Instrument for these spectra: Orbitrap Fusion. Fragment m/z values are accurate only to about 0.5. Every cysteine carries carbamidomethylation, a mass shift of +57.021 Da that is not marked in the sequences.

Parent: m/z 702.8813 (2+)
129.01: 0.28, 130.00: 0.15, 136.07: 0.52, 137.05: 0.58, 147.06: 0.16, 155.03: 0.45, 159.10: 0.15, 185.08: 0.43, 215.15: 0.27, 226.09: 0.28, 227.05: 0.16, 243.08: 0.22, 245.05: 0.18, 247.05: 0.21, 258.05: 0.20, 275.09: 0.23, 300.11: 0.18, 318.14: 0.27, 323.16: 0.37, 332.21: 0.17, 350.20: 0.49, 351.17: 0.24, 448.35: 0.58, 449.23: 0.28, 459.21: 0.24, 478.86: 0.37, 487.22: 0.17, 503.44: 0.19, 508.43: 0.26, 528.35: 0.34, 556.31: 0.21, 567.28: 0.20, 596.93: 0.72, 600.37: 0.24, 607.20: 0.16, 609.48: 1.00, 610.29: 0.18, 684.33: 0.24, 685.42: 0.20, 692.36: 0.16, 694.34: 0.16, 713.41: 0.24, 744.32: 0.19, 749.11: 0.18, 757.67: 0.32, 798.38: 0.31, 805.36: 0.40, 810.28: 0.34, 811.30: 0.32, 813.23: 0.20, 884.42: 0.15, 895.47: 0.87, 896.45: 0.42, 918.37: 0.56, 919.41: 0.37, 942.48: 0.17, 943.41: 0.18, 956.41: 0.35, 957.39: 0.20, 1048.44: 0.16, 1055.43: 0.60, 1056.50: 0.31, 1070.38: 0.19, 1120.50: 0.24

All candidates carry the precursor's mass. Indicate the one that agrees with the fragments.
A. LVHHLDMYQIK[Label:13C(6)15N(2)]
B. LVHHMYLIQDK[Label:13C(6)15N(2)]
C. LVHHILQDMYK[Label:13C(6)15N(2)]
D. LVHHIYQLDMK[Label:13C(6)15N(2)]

C = LVHHILQDMYK[Label:13C(6)15N(2)].

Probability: 0.99
Matched peaks: {"immonium Y": 136.07, "y1-H2O": 137.05, "y1": 155.03, "a2": 185.08, "y2-H2O": 300.11, "y2": 318.14, "b3-H2O": 332.21, "b3": 350.20, "a4": 459.21, "b8^2": 478.86, "b4": 487.22, "y8^2": 528.35, "y9^2": 596.93, "b5": 600.37, "y5": 692.36, "b6": 713.41, "y6": 805.36, "y7": 918.37, "y7 13C": 919.41, "b8": 956.41, "b8 13C": 957.39, "y8": 1055.43, "y8 13C": 1056.50, "b9-NH3": 1070.38}